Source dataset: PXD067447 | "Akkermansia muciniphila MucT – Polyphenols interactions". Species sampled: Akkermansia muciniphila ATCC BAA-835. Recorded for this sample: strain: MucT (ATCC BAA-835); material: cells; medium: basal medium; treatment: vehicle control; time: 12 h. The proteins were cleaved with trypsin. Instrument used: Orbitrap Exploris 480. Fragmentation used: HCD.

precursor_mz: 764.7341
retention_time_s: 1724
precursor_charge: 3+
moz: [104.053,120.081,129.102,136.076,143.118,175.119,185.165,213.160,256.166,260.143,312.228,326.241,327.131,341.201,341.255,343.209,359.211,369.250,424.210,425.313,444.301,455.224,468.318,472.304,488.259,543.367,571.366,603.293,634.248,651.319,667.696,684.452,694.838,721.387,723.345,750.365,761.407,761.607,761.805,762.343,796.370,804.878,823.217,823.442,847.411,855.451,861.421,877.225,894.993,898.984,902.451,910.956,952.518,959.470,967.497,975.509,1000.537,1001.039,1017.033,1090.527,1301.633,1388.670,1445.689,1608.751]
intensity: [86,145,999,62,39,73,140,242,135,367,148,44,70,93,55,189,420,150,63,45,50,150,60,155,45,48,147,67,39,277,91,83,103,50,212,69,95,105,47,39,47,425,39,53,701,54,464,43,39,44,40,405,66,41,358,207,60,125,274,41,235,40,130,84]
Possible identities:
* MKVIVIYGSPNDKPFMEPAR [very high, 99%]
Calculated mass: 2291.1806 Da
Mass error: -0.1 ppm
Bonds covered: 15 of 19
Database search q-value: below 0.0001
Source protein: N5-carboxyaminoimidazole ribonucleotide mutase (purE, B2ULR5)
Position in protein: 1-20
Stretches of unproven order: M1-K2, P10-N11, M16-E17, P18-A19
Peaks accounted for:
104.053 → imm(M)
120.081 → imm(F)
136.076 → imm(Y)
175.119 → y1
185.165 → int. VI-CO
213.160 → int. VI
260.143 → b2
312.228 → int. VIV
327.131 → int. PND
341.201 → b3-H2O
341.255 → int. KVI
343.209 → y3
359.211 → b3
424.210 → y7^2+
425.313 → int. VIVI
455.224 → y4-NH3
488.259 → y8^2+
543.367 → a5
571.366 → b5
603.293 → y5
651.319 → y11^2+
684.452 → b6
694.838 → y12^2+
723.345 → y13^2+
750.365 → y6
796.370 → y14-NH3^2+
804.878 → y14^2+
847.411 → y7
861.421 → y15^2+
910.956 → y16^2+
967.497 → y17^2+
975.509 → y8
1017.033 → y18^2+
1090.527 → y9
1301.633 → y11
1388.670 → y12
1445.689 → y13
1608.751 → y14